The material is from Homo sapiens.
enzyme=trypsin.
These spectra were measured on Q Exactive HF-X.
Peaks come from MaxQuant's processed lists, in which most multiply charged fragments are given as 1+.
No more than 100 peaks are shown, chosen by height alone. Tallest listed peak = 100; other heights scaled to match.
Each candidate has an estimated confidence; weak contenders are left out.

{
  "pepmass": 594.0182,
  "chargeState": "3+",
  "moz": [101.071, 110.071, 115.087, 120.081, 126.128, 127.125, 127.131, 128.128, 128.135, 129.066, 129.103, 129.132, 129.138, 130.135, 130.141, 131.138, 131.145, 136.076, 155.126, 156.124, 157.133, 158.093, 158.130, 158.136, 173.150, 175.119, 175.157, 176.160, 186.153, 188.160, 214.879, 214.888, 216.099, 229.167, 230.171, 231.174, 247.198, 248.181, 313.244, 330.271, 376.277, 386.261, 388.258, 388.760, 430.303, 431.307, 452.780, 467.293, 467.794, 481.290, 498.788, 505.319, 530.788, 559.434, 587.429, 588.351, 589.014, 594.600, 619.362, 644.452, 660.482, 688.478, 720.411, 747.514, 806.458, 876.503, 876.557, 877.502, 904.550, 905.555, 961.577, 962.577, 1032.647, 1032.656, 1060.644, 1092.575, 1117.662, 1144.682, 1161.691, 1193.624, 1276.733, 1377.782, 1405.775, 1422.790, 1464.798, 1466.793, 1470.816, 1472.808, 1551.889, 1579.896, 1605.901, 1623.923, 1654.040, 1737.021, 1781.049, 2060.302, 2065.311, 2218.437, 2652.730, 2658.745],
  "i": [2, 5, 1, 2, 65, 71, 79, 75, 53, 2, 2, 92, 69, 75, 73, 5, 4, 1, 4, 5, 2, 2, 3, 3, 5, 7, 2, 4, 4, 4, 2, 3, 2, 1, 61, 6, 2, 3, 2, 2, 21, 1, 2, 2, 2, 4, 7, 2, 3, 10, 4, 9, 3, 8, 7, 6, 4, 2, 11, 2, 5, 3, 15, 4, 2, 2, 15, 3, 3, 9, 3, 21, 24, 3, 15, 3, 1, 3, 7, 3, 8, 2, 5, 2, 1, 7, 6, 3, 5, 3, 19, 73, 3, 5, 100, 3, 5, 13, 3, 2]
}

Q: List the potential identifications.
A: [+229.1629]-K[+229.1629]TSEGVTNEK[+229.1629]
Probability: 99%

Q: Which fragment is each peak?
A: 126.128 reporter ion, 127.125 reporter ion, 127.131 reporter ion, 128.128 reporter ion, 128.135 reporter ion, 129.132 reporter ion, 129.138 reporter ion, 130.135 reporter ion, 130.141 reporter ion, 131.138 reporter ion, 131.145 reporter ion, 230.171 tag ion, 231.174 tag ion+i, 376.277 y1, 388.258 b3(2+), 452.780 b4(2+), 481.290 b5(2+), 505.319 y2, 559.434 a1, 587.429 b1, 619.362 y3, 660.482 a2, 688.478 b2, 720.411 y4, 747.514 a3, 876.503 y6, 876.557 a4, 904.550 b4, 961.577 b5, 1032.647 a6, 1060.644 b6, 1092.575 y8, 1161.691 b7, 1193.624 y9

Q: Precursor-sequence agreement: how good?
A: Taking 594.0188 as the calculated m/z, the error equals -1.1 ppm.

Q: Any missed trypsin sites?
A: Yes: after K1 (1 in all).

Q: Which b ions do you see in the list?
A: b1, b2, b3, b4, b5, b6 and b7.